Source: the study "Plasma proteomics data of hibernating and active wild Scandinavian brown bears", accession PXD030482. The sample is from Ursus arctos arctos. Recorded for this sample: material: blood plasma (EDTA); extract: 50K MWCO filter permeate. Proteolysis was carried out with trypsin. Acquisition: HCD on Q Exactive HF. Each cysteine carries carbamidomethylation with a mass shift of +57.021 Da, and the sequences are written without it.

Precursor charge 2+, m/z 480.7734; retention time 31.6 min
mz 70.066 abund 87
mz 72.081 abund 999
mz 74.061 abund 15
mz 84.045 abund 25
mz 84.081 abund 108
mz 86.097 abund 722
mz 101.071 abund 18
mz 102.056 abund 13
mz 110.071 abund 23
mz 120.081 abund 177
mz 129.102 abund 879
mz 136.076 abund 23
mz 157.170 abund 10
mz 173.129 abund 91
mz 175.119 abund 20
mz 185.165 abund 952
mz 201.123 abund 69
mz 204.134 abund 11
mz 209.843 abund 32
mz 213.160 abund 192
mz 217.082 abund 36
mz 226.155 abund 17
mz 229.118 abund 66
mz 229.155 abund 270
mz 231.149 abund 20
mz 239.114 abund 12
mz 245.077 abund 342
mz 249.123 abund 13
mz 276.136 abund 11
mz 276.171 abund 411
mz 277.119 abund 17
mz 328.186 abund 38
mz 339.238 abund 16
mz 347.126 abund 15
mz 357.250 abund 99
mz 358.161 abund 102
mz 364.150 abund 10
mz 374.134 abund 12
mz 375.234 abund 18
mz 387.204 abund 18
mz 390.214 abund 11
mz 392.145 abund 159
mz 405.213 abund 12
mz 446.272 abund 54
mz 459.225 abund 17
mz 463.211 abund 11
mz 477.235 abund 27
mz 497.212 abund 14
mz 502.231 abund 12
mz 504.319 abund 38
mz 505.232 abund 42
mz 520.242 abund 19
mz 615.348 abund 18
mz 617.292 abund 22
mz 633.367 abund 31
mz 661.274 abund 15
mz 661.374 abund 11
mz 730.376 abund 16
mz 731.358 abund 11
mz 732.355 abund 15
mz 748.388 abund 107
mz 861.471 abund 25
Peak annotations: 70.066 P immonium, 72.081 V immonium, 84.045 E-H2O immonium, 84.081 K-NH3 immonium, 86.097 L/I immonium, 102.056 E immonium, 120.081 F immonium, 185.165 a2, 201.123 internal-LD-CO, 213.160 b2, 217.082 internal-DE-CO, 226.155 internal-KP, 229.118 internal-LD, 229.155 y2, 245.077 internal-DE, 249.123 internal-EF-CO, 276.171 internal-FK, 277.119 internal-EF, 328.186 b3, 339.238 y3-H2O, 357.250 y3, 358.161 internal-LDE, 374.134 internal-DEF-H2O, 387.204 internal-EFK-H2O, 392.145 internal-DEF, 405.213 internal-EFK, 504.319 y4, 505.232 internal-LDEF, 520.242 internal-DEFK, 615.348 y5-H2O, 633.367 y5, 730.376 y6-H2O, 731.358 y6-NH3, 748.388 y6, 861.471 y7
Sequences that fit:
1. VLDEFKPL, firm
Elemental formula: C46H73N9O13; Theoretical neutral mass: 959.5328 Da; Mass error: -0.6 ppm; Share of listed intensity explained: 79%; Cleavages seen: 6 of 7; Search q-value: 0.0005; Precursor neutral mass: 959.532 Da; Termini: one end was not made by the enzyme